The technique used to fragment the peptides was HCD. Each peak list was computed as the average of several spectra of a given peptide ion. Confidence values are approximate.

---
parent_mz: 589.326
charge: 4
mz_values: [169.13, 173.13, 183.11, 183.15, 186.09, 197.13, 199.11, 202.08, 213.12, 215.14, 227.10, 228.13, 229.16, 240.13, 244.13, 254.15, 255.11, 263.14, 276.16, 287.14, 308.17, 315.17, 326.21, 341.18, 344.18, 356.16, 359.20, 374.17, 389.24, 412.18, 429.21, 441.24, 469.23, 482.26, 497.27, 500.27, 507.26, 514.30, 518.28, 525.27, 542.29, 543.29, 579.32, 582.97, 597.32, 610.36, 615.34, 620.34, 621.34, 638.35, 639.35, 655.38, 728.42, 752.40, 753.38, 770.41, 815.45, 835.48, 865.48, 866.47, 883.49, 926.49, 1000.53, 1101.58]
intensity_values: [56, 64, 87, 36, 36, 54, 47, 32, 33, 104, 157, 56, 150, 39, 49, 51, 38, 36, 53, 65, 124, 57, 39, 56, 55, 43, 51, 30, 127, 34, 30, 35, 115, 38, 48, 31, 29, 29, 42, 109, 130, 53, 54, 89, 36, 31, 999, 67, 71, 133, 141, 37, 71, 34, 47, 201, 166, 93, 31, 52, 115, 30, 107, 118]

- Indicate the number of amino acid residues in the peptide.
  The peptide is 23 residues long.

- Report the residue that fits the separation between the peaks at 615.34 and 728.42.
  The separation is 113.08, consistent with leucine or isoleucine (L/I) at residue mass 113.08.

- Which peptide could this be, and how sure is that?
  AGVSNLLDILSAVTGQSIPELEK
Reliability: secure, 99%

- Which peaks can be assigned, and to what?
  y2 (276.16); y3 (389.24); y4 (518.28); y5 (615.34); y5++ (308.17); y6 (728.42); y7 (815.45); y9 (1000.53); y10 (1101.58); b3 (228.13); b4 (315.17); b5 (429.21); b6 (542.29); b7 (655.38); b8 (770.41); b9 (883.49); y4-H2O (500.27); y5-H2O (597.32); y8-NH3 (926.49); b5-NH3 (412.18); b6-NH3 (525.27); b7-NH3 (638.35); b8-H2O (752.40); b8-NH3 (753.38); b9-H2O (865.48); b9-NH3 (866.47); a6 (514.30); GQ internal (186.09); PE-CO internal (199.11); SN internal (202.08); PE internal (227.10); GVS internal (244.13); TGQ internal (287.14); SAVT internal (359.20); TGQS internal (374.17); PELE internal (469.23)

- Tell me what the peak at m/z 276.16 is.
  It is y2 at m/z 276.16: the last 2 residues (EK), charge 1+.

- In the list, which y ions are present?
  y2, y3, y4, y5, y6, y7, y9 and y10.

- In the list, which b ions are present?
  b3, b4, b5, b6, b7, b8 and b9.

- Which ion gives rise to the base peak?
  The ion y5 gives the peak at m/z 615.34; it corresponds to the last 5 residues (PELEK), charge 1+.